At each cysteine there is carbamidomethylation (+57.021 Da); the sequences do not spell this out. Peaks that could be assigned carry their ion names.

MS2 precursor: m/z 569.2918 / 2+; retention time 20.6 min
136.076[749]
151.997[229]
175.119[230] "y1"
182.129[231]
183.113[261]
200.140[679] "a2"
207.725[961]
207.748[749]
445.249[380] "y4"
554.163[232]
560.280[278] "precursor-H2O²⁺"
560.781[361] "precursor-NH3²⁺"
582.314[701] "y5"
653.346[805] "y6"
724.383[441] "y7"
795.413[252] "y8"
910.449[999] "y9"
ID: QVDAAAHAQAR
Chance of being right: 0.99
Mods: none; Formula: C46H76N18O16; Mass error: +0.3 ppm; Intensity explained: 60%; Bonds covered: 7 of 10; Organism: Amycolatopsis mediterranei; Residues the ladder does not order: Q1-V2, A8-A10

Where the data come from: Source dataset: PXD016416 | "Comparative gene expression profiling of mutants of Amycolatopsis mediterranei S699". The specimen is from Amycolatopsis mediterranei S699. The sample: material: cells. The digest was prepared with trypsin. Mass spectrometer: Q Exactive.